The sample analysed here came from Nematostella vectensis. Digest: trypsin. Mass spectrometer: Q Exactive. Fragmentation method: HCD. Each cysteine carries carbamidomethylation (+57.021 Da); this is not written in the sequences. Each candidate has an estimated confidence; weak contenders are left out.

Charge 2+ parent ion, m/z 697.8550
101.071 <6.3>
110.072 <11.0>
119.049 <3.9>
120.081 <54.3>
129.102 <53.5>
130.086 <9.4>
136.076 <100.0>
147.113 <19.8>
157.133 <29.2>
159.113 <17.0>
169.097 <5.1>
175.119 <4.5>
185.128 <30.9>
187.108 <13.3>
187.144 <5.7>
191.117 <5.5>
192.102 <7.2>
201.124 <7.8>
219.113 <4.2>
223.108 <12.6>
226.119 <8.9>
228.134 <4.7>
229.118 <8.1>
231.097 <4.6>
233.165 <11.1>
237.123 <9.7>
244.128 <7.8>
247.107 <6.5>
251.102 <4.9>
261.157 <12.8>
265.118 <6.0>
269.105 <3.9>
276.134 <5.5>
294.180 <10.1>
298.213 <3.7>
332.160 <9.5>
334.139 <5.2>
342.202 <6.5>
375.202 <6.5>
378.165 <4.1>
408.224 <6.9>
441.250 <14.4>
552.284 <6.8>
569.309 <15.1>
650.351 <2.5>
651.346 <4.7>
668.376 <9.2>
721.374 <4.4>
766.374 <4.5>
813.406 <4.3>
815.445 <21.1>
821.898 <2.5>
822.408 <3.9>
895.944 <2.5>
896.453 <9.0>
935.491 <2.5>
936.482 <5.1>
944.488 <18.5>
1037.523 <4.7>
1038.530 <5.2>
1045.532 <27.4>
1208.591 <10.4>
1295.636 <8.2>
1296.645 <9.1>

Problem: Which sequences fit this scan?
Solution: VSYTEFVQFFK
Confidence in the match: 0.99
Other candidates: n/a

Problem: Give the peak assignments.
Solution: 147.11 = y1, 294.18 = y2, 441.25 = y3, 569.31 = y4, 668.38 = y5, 815.45 = y6, 408.22 = y6++, 944.49 = y7, 1045.53 = y8, 1208.59 = y9, 1295.64 = y10, 187.11 = b2, 129.10 = y1-H2O, 130.09 = y1-NH3, 552.28 = y4-NH3, 651.35 = y5-NH3, 169.10 = b2-H2O, 332.16 = b3-H2O, 159.11 = a2, 223.11 = int SY-CO, 228.13 = int VQ, 231.10 = int TE, 237.12 = int YT-CO, 247.11 = int YT-H2O, 251.10 = int SY, 265.12 = int YT, 276.13 = int QF, 375.20 = int FVQ, 378.17 = int TEF, 101.07 = immonium Q, 120.08 = immonium F, 136.08 = immonium Y, 1296.65 = y10 isotope

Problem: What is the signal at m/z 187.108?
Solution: Peak at m/z 187.108, assigned b2: the first 2 residues (VS), charge 1+.

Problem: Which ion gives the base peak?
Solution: The peak at m/z 136.076 is assigned to immonium Y, which represents the immonium ion of tyrosine.

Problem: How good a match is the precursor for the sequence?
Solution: The theoretical m/z is 697.8532, which gives an error of +2.6 ppm.